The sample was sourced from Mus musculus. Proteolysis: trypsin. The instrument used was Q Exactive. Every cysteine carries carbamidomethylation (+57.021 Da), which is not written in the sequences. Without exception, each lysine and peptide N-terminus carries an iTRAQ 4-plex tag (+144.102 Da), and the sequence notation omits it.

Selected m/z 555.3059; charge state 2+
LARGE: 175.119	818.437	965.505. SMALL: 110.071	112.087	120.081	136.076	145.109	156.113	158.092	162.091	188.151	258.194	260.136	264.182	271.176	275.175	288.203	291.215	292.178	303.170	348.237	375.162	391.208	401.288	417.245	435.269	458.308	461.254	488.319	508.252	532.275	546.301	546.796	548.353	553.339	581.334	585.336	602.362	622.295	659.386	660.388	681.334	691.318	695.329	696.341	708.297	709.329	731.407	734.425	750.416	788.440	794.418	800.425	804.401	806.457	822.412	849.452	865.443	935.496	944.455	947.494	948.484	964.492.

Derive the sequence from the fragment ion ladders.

The precursor at m/z 555.3059 with charge 2+ has a neutral mass of 1108.597 Da.

Start at 19.018 (water plus a proton) and follow the y series from the C-terminus:
y1 175.119: +156.101 = R
y2 288.203: +113.084 = L/I
y3 401.288: +113.085 = L/I
y4 488.319: +87.031 = S
y5 602.362: +114.043 = N
y6 731.407: +129.045 = E
y7 818.437: +87.030 = S
Last y ion to whole peptide (MH+): 291.17 = F with the terminal +144.10

b series | from N-terminus | start H+ (1.007):
b1 292.178: +291.171 = F with the terminal +144.10
b3 508.252: +216.074 = a gap that fits D + T, or E + S (order open)
b4 622.295: +114.043 = N
b5 709.329: +87.034 = S
b6 822.412: +113.083 = L/I
b7 935.496: +113.084 = L/I
Final b -> MH+ less water: 156.10 = R

The matched peptide reads FSENSLLR and has a calculated mass of 1108.600 Da. The ladders do not distinguish L from I.

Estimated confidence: very high
Assignments: 175.12 [y1], 288.20 [y2], 401.29 [y3], 488.32 [y4], 602.36 [y5], 731.41 [y6], 818.44 [y7], 292.18 [b1], 508.25 [b3], 622.30 [b4], 709.33 [b5], 822.41 [b6], 935.50 [b7], 158.09 [y1-NH3], 271.18 [y2-NH3], 585.34 [y5-NH3], 800.43 [y7-H2O], 691.32 [b5-H2O], 804.40 [b6-H2O], 264.18 [a1], 681.33 [a5], 794.42 [a6], 546.30 [prec-H2O^2], 546.80 [prec-NH3^2], 112.09 [immonium R-NH3], 120.08 [immonium F], 145.11 [cleaved tag]